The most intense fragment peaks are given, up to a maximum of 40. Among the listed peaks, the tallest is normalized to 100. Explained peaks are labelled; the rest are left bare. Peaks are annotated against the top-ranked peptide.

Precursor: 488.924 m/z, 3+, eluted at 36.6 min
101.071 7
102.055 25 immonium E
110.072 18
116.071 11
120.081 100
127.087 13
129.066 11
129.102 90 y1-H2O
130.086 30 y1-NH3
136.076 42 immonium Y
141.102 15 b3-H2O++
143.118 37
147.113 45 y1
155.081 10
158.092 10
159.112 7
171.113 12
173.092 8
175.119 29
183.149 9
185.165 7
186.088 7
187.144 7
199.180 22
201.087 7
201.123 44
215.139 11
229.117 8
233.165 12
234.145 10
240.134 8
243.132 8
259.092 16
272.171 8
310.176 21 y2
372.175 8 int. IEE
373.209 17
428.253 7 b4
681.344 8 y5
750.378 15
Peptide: KGIEADGIEELYK
Confidence: uncertain
Next best: KGIEADGLEELYK (uncertain)
I/L variants: identical fragment masses.
Neutral mass: 1463.750 Da

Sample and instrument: The protein sample was treated with trypsin for digestion. Frag. method: HCD.